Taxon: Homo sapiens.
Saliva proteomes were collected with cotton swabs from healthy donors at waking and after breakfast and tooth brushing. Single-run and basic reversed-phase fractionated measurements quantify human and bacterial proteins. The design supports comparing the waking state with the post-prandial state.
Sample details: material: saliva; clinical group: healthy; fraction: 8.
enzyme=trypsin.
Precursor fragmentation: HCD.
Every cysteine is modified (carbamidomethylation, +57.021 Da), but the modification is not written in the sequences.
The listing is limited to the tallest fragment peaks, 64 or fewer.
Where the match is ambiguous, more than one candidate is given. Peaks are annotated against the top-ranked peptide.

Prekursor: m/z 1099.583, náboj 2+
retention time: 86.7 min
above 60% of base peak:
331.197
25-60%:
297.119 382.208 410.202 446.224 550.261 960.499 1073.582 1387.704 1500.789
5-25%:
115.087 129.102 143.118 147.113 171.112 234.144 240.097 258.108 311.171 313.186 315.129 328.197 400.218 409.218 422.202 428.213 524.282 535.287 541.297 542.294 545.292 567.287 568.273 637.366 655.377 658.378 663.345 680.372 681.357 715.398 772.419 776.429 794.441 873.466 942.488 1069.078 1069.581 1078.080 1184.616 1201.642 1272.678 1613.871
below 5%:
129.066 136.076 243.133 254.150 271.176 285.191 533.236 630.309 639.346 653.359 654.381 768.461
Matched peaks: 147.113 -> y1 +K, 234.144 -> y2 +S, 331.197 -> y3 +P, 446.224 -> y4 +D, 545.292 -> y5 +V, 658.378 -> y6 +I, 715.398 -> y7 +G, 772.419 -> y8 +G, 873.466 -> y9 +T, 960.499 -> y10 +S, 1073.582 -> y11 +L, 1201.642 -> y12 +Q, 1272.678 -> y13 +A, 1387.704 -> y14 +D, 1500.789 -> y15 +L, 1613.871 -> y16 +L, 258.108 -> b2 +EQ, 315.129 -> b3 +G, 428.213 -> b4 +L, 129.102 -> y1-H2O, 313.186 -> y3-H2O, 942.488 -> y10-H2O, 1184.616 -> y12-NH3, 240.097 -> b2-H2O, 297.119 -> b3-H2O, 410.202 -> b4-H2O, 567.287 -> b5-H2O, 568.273 -> b5-NH3, 680.372 -> b6-H2O, 681.357 -> b6-NH3, 794.441 -> b7-NH3, 400.218 -> a4, 143.118 -> int. GL-CO, 171.112 -> int. GL, 271.176 -> int. LR[Deamidated], 328.197 -> int. GLR[Deamidated]
Best match: EQGLR[Deamidated]LLDAQLSTGGIVDPSK
Estimated confidence: confident
Alternatives: -
Chemical formula: C94H160N26O34; Monoisotopic mass: 2197.1590 Da; Intensity explained: 73%; Protein's organism: Homo sapiens; Neutral mass: 2197.151 Da